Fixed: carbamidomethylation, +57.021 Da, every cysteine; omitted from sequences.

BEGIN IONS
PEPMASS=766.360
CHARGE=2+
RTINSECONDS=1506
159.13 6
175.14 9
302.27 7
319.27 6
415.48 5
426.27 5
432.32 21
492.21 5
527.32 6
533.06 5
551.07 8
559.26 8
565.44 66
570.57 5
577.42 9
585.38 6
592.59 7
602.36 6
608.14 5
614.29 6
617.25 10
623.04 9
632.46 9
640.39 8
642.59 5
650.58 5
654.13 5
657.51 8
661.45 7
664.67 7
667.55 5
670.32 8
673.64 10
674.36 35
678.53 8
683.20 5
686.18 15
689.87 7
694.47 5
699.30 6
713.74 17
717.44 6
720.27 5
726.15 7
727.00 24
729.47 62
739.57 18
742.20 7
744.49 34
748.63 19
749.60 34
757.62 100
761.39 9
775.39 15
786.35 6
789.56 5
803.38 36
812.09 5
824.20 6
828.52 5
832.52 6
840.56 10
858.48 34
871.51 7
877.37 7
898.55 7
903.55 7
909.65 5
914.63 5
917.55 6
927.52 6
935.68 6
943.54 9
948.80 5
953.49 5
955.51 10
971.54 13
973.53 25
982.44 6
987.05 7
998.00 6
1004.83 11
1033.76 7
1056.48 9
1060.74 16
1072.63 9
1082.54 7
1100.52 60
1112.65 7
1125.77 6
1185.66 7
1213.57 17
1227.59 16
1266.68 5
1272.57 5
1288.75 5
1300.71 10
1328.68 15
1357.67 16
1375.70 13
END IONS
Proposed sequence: WTDRDEPAEISGR 0.99
Modified residues: none | Formula: C64H98N20O24 | Calculated monoisotopic mass: 1530.7063 Da | Backbone bonds with an ion: 12 of 12 | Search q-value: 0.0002 | Observed mass: 1530.705 Da
Fragment assignments:
| m/z | ion |
|---|---|
| 175.14 | y1 |
| 302.27 | y3-NH3 |
| 319.27 | y3 |
| 432.32 | y4 |
| 551.07 | b9^2 |
| 559.26 | b4 |
| 565.44 | y10^2 |
| 623.04 | y11^2 |
| 632.46 | y6 |
| 673.64 | y12^2 |
| 674.36 | b5 |
| 729.47 | y7 |
| 757.62 | precursor-H2O^2 |
| 775.39 | a6 |
| 786.35 | b6-NH3 |
| 803.38 | b6 |
| 840.56 | y8-H2O |
| 858.48 | y8 |
| 943.54 | a8 |
| 953.49 | b8-H2O |
| 955.51 | y9-H2O |
| 971.54 | b8 |
| 973.53 | y9 |
| 1082.54 | b9-H2O |
| 1100.52 | b9 |
| 1112.65 | y10-NH3 |
| 1185.66 | a10 |
| 1213.57 | b10 |
| 1227.59 | y11-NH3 |
| 1300.71 | b11 |
| 1328.68 | y12-NH3 |
| 1357.67 | b12 |

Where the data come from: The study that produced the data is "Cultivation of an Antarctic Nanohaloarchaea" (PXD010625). The sample was digested using trypsin. Analysis was carried out on Orbitrap Fusion Lumos. Fragment tolerance: 0.5 m/z.